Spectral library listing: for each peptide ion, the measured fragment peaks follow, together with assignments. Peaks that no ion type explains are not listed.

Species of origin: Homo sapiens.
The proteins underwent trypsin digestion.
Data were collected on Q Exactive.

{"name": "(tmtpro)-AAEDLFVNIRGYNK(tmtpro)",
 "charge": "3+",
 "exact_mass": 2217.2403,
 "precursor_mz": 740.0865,
 "msms": [[305.213,35,"whole tag"],[376.254,30,"b1"],[451.319,34,"y1"],[565.361,12,"y2"],[576.329,14,"b3"],[691.355,100,"b4"],[764.447,13,"y10^2"],[785.444,24,"y4"],[804.440,33,"b5"],[951.506,26,"b6"],[1032.562,49,"b7-H2O"]]}
Estimated confidence: 0.99

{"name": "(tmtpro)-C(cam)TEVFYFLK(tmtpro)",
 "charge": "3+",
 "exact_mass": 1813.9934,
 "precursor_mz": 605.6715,
 "msms": [[451.319,65,"y1"],[564.403,63,"y2"],[695.334,45,"b3"],[794.403,100,"b4"]]}
Estimated confidence: 0.99

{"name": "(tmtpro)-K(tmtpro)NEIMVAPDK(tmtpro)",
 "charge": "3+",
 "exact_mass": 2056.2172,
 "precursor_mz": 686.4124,
 "msms": [[305.214,5,"whole tag"],[451.319,29,"y1"],[490.802,2,"b3^2"],[566.345,4,"y2"],[612.864,5,"b5^2"],[663.398,100,"y3"],[697.917,8,"b7^2"],[734.435,47,"y4"],[833.504,15,"y5"],[964.542,12,"y6"],[1077.629,7,"y7"],[1093.680,7,"b4"]]}
Estimated confidence: 0.99

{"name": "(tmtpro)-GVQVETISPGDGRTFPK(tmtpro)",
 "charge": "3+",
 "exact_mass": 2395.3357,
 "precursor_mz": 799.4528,
 "msms": [[362.236,35,"b1"],[433.305,11,"a2"],[461.303,31,"b2"],[548.373,33,"y2"],[589.366,27,"b3"],[688.429,33,"b4"],[695.441,14,"y3"],[817.472,36,"b5"],[900.511,27,"b6-H2O"],[918.520,39,"b6"],[1009.606,77,"y6"],[1031.605,26,"b7"],[1278.711,57,"y9"],[1365.741,100,"y10"]]}
Estimated confidence: 0.99